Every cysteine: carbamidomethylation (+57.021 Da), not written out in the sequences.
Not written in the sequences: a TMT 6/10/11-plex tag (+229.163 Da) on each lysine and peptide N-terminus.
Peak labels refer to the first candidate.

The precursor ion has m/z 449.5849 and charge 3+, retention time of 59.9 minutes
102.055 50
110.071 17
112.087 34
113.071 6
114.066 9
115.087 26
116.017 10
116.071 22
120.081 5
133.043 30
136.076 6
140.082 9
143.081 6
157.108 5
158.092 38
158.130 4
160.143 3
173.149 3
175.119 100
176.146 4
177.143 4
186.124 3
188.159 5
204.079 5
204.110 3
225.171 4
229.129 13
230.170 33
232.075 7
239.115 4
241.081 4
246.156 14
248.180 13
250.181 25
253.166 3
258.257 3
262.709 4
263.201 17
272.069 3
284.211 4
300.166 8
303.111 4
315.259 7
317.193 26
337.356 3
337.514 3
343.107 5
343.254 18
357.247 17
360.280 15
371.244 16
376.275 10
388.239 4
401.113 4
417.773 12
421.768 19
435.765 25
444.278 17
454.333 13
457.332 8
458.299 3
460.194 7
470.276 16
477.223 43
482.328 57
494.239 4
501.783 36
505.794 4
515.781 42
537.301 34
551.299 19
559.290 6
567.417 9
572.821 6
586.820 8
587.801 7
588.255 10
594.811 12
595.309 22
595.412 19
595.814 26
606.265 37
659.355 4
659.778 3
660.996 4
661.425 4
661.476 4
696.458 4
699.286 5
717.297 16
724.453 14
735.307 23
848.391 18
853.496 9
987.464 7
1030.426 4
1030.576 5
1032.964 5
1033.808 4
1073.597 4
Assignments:
ion	m/z
y1	175.119
y2	246.156
y3	317.193
y4	477.223
y4^2	239.115
y5	606.265
y6	735.307
y7	848.391
b1	343.254
b2^2	250.181
b4^2	371.244
b5^2	435.765
b6^2	515.781
b7^2	551.299
b8^2	586.820
y1-18	157.108
y1-17	158.092
y2-17	229.129
y3-17	300.166
y4-17	460.194
y5-18	588.255
y6-18	717.297
y8-17	987.464
y8-17^2	494.239
b2-17	482.328
b3-17	595.412
b4-17	724.453
b5-17	853.496
a1	315.259
int AA-28	115.087
int AA	143.081
int CA-28	204.079
int CA	232.075
int CAA	303.111
Imm-E	102.055
Imm-R-17	112.087
Imm-C(cam)	133.043
cleaved tag	230.170
Peptide matches:
1. LRIEECAAR (secure, 99%)
Calculated monoisotopic mass: 1345.7339 Da; Explained intensity: 61%; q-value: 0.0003; Protein: Methylmalonyl-CoA mutase, mitochondrial (Mmut, P16332); Position in protein: 464-472; Organism: Mus musculus; Precursor neutral mass: 1345.733 Da

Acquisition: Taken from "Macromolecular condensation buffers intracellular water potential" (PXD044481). The sample was obtained from Mus musculus. Experimental condition: material: primary lung fibroblasts; tmt channels: control, hypoosmotic, hyperosmotic, low temperature, high temperature (duplicates) mixed in one run. The protease used was trypsin. Data were collected with HCD fragmentation on Q Exactive.